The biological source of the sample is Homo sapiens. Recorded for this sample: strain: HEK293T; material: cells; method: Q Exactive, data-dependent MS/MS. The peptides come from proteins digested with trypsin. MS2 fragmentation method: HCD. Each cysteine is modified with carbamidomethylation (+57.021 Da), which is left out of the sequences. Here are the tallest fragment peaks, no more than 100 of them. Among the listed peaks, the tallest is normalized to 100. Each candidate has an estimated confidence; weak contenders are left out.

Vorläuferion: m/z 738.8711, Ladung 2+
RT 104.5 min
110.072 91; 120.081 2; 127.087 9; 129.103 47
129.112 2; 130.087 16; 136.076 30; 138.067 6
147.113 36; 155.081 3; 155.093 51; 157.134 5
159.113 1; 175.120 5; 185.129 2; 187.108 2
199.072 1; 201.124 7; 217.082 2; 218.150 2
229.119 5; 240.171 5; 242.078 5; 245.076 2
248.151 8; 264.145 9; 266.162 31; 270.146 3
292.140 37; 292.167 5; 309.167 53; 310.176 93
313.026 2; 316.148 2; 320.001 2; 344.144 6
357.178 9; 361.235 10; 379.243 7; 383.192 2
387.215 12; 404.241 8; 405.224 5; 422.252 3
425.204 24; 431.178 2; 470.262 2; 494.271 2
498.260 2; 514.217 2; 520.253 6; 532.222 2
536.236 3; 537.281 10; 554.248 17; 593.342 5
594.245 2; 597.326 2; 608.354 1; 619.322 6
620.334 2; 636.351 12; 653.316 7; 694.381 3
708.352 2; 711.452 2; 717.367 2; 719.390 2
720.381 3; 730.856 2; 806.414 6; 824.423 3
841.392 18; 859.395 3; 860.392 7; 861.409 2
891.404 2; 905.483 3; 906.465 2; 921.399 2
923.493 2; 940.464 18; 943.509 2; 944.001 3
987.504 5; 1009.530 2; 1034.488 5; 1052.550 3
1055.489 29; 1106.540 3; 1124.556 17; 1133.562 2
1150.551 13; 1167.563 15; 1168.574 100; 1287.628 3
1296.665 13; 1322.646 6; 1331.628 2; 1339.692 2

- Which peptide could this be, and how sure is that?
  [+43.0058]-HKLDVTSVEDYK
Reliability: 85%
Runners-up: HK[+43.0058]LDVTSVEDYK 10%

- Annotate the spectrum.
  y10 (1168.574), y2 (310.176), H immonium (110.072), b2 (309.167), y1-H2O (129.103), b2-NH3 (292.140), y1 (147.113), Y immonium (136.076), y9 (1055.489), y3 (425.204), y7 (841.392), y8 (940.464), y4 (554.248), y1-NH3 (130.087), b10 (1167.563), y11 (1296.665), b10-NH3 (1150.551), b5 (636.351), b4 (537.281), b3-H2O (404.241), y5 (653.316), internal VT (201.124), b5-NH3 (619.322), internal VED (344.144), b7-H2O (806.414), b4-NH3 (520.253), internal LD (229.119), y2-H2O (292.167), b3-NH3 (405.224), y4-H2O (536.236), b3 (422.252), b8-H2O (905.483), b9 (1052.550), b7 (824.423), b8-NH3 (906.465), internal ED (245.076), b6-H2O (719.390), b8 (923.493), internal SV (187.108), internal SVED (431.178), internal ED-CO (217.082), internal DVT (316.148), internal SV-CO (159.113), a5 (608.354)

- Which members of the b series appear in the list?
  b2, b3, b4, b5, b7, b8, b9 and b10.

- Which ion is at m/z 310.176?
  The ion y2 gives the peak at m/z 310.176; it corresponds to the last 2 residues (YK), charge 1+.

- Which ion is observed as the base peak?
  The peak at m/z 1168.574 belongs to y10, i.e. the last 10 residues (LDVTSVEDYK), charge 1+.

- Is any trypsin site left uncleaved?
  Yes: after K2 (1 in all).